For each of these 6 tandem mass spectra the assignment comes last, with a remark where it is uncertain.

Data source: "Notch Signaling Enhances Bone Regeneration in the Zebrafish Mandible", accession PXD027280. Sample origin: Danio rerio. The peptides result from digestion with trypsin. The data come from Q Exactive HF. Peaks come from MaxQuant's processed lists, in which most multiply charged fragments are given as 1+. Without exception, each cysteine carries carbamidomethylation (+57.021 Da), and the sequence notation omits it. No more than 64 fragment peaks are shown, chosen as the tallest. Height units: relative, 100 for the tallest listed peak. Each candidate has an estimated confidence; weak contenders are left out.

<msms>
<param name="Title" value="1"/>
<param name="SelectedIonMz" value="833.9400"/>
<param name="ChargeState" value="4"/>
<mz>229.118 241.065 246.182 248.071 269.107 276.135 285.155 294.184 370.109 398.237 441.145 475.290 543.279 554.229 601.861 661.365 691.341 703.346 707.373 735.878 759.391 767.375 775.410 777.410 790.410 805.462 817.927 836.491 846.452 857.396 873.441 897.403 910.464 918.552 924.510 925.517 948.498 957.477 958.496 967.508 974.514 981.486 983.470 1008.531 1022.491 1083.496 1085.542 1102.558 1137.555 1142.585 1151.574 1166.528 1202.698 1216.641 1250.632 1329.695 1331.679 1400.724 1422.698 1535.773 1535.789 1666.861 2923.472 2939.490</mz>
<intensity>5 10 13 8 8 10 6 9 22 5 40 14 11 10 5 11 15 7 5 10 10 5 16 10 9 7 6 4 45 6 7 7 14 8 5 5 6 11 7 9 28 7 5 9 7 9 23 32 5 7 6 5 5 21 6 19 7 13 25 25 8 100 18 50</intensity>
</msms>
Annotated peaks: 246.182: y(2) +VK, 475.290: y(4) +TQ, 661.365: y(5) +W, 775.410: y(6) +N, 846.452: y(7) +A, 974.514: y(8) +Q, 1102.558: y(9) +Q, 1329.695: y(11) +NL, 1400.724: y(12) +A, 1422.698: b(14), 1535.789: b(15) +I, 817.927: b(16)^2 +V, 910.464: b(18)^2 +GQ, 957.477: y(8)-NH3, 1085.542: y(9)-NH3, 543.279: y(9)-NH3^2, 703.346: b(14)-NH3^2, 759.391: b(15)-H2O^2, 958.496: b(19)-NH3^2, 1535.773: b(29)-NH3^2, 1666.861: precursor^2, 285.155: int. VGQ, 398.237: int. IVGQ
Best hit: ASAGDSEPQNRPVLIVGQLANLQQANWTQVK - 0.90
Calculated monoisotopic mass: 3331.7273 Da
Error: +1.1 ppm
Order not fixed by the main ion series: A1-L14, G17-Q18, N21-L22, T28-Q29, V30-K31

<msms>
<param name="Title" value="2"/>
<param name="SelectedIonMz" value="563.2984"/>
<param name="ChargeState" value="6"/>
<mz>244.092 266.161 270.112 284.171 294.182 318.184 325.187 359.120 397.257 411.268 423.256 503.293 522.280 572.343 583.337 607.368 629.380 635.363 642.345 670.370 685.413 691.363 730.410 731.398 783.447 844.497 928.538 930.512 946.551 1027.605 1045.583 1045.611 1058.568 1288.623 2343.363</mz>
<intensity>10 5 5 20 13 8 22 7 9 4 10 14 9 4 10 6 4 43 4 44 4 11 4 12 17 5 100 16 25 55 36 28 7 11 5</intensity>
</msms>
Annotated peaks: 284.171: y(2) +HK, 397.257: y(3) +I, 583.337: y(4) +W, 670.370: y(5) +S, 783.447: y(6) +L, 930.512: y(7) +F, 1288.623: y(10) +NED, 522.280: b(4), 635.363: b(5) +L, 318.184: b(5)^2, 423.256: b(7)^2 +PI, 946.551: b(8) +T, 1045.611: b(9) +V, 685.413: b(12)^2 +PIN, 266.161: y(2)-H2O, 928.538: b(8)-H2O, 1027.605: b(9)-H2O, 607.368: a(5), 244.092: int. NE, 325.187: int. PIN, 359.120: int. NED
Best hit: RDIHLPITVPINPDGTFSINEDFLSWIHK - 0.90
Calculated monoisotopic mass: 3373.7459 Da
Error: +0.2 ppm
Order not fixed by the main ion series: R1-H4, P6-I7, P10-N12, P13-I19, N20-D22, H28-K29

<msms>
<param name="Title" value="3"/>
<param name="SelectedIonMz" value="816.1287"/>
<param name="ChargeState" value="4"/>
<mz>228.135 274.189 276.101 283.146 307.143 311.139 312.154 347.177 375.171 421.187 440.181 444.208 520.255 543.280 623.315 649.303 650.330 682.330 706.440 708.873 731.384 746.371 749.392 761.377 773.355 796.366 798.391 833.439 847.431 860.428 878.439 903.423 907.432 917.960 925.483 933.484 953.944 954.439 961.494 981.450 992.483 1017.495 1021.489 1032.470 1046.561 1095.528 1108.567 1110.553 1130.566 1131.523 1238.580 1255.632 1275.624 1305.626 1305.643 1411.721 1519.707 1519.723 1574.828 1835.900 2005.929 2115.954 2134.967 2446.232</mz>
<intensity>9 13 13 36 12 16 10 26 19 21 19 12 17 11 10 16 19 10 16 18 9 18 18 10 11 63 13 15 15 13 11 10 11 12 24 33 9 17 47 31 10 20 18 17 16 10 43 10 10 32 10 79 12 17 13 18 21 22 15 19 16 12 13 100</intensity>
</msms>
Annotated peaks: 307.143: y(2) +CK, 421.187: y(3) +N, 520.255: y(4) +V, 649.303: y(5) +E, 796.366: y(6) +F, 981.450: y(8) +GQ, 444.208: b(4), 543.280: b(5) +V, 731.384: b(13)^2, 1574.828: b(14) +I, 917.960: b(16)^2 +ME, 312.154: b(3)-H2O, 907.432: b(8)-NH3
Best hit: DTINVFPHISHTVIMEPDSM[+15.9949]GQFEVNCK - 0.85; DTINVFPHISHTVIM[+15.9949]EPDSMGQFEVNCK - 0.05
Calculated monoisotopic mass: 3260.4941 Da
Error: -2.6 ppm
Order not fixed by the main ion series: D1-N4, F6-V13, M15-E16, P17-M20, G21-Q22, C27-K28

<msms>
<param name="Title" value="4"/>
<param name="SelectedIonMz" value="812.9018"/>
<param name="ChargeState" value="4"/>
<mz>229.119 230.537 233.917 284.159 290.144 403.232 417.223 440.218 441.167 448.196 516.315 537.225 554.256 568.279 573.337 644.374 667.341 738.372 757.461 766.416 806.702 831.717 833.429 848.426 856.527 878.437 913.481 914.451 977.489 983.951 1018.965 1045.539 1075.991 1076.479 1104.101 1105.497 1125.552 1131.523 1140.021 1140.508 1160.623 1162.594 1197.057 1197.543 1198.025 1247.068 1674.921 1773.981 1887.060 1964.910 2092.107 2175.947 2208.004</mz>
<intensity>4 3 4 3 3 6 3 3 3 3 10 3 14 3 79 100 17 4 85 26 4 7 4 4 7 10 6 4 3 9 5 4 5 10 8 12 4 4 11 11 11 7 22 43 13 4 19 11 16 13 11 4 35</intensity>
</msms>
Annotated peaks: 290.144: y(2) +DR, 403.232: y(3) +L, 516.315: y(4) +I, 573.337: y(5) +G, 644.374: y(6) +A, 757.461: y(7) +L, 856.527: y(8) +V, 441.167: b(4), 554.256: b(5) +L, 667.341: b(6) +L, 766.416: b(7) +V, 913.481: b(8) +F, 1964.910: b(17), 1075.991: b(19)^2 +AD, 2208.004: b(20) +G, 1140.021: b(21)^2 +A, 1197.057: b(22)^2 +N, 848.426: y(16)-H2O^2, 229.119: int. LD, 448.196: int. FHY
Best hit: DSTHLLVFSTESAFHYEADGANVLAGILDR - 0.99
Calculated monoisotopic mass: 3247.5786 Da
Error: -0.1 ppm
Order not fixed by the main ion series: D1-H4, S9-E17, A18-D19, D29-R30

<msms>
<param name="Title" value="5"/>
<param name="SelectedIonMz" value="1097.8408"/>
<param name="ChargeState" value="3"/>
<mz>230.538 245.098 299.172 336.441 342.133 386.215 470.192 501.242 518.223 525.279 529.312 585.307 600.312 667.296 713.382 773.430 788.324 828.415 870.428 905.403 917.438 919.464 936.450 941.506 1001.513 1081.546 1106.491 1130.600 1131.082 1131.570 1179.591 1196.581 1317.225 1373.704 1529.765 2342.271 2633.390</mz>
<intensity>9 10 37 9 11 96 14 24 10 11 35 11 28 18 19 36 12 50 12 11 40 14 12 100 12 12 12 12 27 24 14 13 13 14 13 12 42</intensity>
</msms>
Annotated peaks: 386.215: y(3) +PNR, 501.242: y(4) +D, 600.312: y(5) +V, 828.415: y(7) +DI, 941.506: y(8) +L, 1529.765: y(13)-NH3, 518.223: b(5)-H2O, 245.098: int. PM[+15.9949]
Best hit: SLGYDLPM[+15.9949]VEEGEPDPEFESILDIVDPNR - 0.50

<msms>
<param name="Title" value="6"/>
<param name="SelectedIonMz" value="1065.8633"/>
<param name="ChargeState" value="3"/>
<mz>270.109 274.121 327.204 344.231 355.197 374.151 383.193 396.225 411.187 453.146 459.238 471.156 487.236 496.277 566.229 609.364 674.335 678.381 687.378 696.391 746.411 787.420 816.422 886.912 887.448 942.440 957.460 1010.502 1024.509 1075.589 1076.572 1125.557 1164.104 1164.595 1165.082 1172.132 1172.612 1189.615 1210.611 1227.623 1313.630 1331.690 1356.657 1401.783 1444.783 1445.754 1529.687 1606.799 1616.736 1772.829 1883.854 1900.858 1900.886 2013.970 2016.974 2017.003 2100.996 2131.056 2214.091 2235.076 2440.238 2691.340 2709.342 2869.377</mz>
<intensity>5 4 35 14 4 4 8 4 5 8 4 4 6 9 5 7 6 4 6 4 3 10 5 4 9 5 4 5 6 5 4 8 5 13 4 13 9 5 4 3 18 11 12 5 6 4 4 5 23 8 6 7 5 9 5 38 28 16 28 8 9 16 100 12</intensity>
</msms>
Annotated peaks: 687.378: y(6), 816.422: y(7) +E, 887.448: y(8) +A, 1024.509: y(9) +H, 1125.557: y(10) +T, 1313.630: y(12) +GM, 1529.687: y(14) +TD, 1616.736: y(15) +S, 1772.829: y(17) +GV, 886.912: y(17)^2, 1900.886: y(18) +Q, 2013.970: y(19) +I, 2100.996: y(20) +S, 2214.091: y(21) +L, 1164.104: y(22)^2 +I, 2440.238: y(23) +I, 2709.342: y(26) +PGD, 2869.377: y(27) +C, 327.204: b(3) +VNL, 487.236: b(4) +C, 1883.854: y(18)-NH3, 942.440: y(18)-NH3^2, 2691.340: y(26)-H2O, 1164.595: b(11)-H2O, 459.238: a(4), 270.109: int. PGD, 274.121: int. LC, 383.193: int. PGDI, 496.277: int. PGDII, 609.364: int. PGDIIL
Best hit: VNLCPGDIILSIQGVSTDGMTHAEAQNNIK - 0.99
Calculated monoisotopic mass: 3194.5700 Da
Error: -0.6 ppm
Order not fixed by the main ion series: V1-L3, P5-D7, G14-V15, T17-D18, G19-M20, A25-K30